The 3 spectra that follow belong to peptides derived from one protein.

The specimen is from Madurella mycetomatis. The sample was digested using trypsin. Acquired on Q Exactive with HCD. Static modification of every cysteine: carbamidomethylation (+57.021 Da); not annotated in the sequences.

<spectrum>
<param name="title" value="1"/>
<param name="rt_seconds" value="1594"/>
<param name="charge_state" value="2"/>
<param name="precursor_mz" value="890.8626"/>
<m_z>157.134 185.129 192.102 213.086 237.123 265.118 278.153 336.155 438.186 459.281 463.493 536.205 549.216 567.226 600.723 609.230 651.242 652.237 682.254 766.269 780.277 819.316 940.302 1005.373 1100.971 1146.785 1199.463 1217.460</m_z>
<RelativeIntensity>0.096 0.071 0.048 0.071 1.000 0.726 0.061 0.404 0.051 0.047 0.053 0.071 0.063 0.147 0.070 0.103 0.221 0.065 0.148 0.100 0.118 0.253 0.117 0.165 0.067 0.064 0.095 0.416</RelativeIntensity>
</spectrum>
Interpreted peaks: {"237.123": "a2", "265.118": "b2", "1217.460": "y10", "336.155": "b3", "819.316": "y6", "1005.373": "y8", "682.254": "y5", "567.226": "y4", "609.230": "y10++", "157.134": "internal AI-CO", "213.086": "internal DP", "185.129": "internal AI", "600.723": "y10-NH3++", "549.216": "y4-H2O", "278.153": "y2", "438.186": "y3"}
ID: TYAIDPDADHDECMK
Confidence in the match: 0.99

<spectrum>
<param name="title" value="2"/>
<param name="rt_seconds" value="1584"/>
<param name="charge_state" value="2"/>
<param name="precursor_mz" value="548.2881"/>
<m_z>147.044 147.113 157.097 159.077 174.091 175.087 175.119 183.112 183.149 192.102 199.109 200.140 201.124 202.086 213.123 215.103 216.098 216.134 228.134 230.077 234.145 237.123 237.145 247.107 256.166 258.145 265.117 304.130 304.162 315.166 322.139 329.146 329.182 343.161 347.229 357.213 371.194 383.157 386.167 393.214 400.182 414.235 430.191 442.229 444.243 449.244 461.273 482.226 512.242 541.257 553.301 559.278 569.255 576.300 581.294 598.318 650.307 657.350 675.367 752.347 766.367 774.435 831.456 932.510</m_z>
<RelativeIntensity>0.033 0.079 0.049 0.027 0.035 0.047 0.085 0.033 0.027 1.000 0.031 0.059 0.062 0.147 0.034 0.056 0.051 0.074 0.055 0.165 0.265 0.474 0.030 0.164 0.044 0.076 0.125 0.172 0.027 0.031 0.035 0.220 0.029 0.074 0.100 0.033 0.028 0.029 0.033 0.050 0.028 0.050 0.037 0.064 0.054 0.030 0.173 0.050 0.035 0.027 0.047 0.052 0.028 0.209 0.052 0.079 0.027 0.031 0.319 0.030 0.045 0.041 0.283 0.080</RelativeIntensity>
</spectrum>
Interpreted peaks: {"237.123": "a2", "675.367": "y6", "831.456": "y8", "234.145": "y2", "329.146": "internal VDN", "576.300": "y5", "461.273": "y4", "304.130": "b3-H2O", "230.077": "internal DN", "247.107": "b2-H2O", "265.117": "b2", "347.229": "y3", "932.510": "y9", "147.113": "y1", "258.145": "internal TGV", "216.134": "y2-H2O", "343.161": "internal DNL", "442.229": "internal VDNL", "201.124": "internal LS", "200.140": "internal NL-CO", "215.103": "internal VD", "228.134": "internal NL", "444.243": "y4-NH3", "559.278": "y5-NH3", "157.097": "internal GV", "256.166": "internal GVV", "774.435": "y7", "430.191": "internal DNLS", "322.139": "b3", "357.213": "internal TGVV", "183.112": "internal LS-H2O", "315.166": "internal NLS", "657.350": "y6-H2O", "329.182": "y6-H2O++", "371.194": "internal GVVD", "159.077": "internal TG"}
ID: YTGVVDNLSK
Confidence in the match: 0.99

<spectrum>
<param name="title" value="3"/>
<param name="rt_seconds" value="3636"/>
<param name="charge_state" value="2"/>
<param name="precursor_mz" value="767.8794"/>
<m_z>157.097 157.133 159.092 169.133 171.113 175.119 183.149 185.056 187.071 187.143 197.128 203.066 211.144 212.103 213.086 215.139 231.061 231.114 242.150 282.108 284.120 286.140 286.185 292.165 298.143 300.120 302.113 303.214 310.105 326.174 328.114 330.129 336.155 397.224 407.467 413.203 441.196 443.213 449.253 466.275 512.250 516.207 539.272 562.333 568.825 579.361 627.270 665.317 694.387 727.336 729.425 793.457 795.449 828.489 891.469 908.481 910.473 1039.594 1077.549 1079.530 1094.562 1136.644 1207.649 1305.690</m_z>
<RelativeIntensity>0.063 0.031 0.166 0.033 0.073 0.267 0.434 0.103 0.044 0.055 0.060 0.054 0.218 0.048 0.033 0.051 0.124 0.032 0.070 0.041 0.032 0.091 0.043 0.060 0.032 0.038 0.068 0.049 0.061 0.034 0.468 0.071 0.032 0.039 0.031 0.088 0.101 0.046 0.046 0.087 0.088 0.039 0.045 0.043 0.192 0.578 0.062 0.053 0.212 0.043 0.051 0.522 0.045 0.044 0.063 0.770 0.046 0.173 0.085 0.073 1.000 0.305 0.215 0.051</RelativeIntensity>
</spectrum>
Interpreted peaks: {"1094.562": "y8", "908.481": "y7", "579.361": "y4", "793.457": "y6", "328.114": "b3", "183.149": "internal PL-CO", "175.119": "y1", "211.144": "internal PL", "1207.649": "y9", "694.387": "y5", "159.092": "imm. W", "231.061": "b2", "441.196": "b4", "512.250": "internal DPLW", "413.203": "a4", "466.275": "y3", "330.129": "internal DVD", "302.113": "internal WD", "310.105": "b3-H2O", "292.165": "internal YK", "203.066": "a2", "303.214": "y2", "443.213": "internal DVDL", "449.253": "y3-NH3", "539.272": "y8-NH3++", "562.333": "y4-NH3", "286.185": "y2-NH3", "397.224": "internal PLW", "516.207": "internal WDVD", "300.120": "a3", "213.086": "internal DP"}
ID: DDPLWDVDLYKR
Confidence in the match: 0.99
Probable co-eluting peptide: VGELPPNVQEIIAR (2+), giving b2 157.097, b3 286.140, y6 729.425, y7 828.489, y9 1039.594, y10 1136.644

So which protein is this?
1,3-beta-glucanosyltransferase (MMYC01_206132, A0A175W1J3).

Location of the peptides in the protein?
TYAIDPDADHDECMK (90-104), DDPLWDVDLYKR (127-138), YTGVVDNLSK (139-148).

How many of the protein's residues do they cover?
The peptides include 37 of the 541 residues of the protein (7%).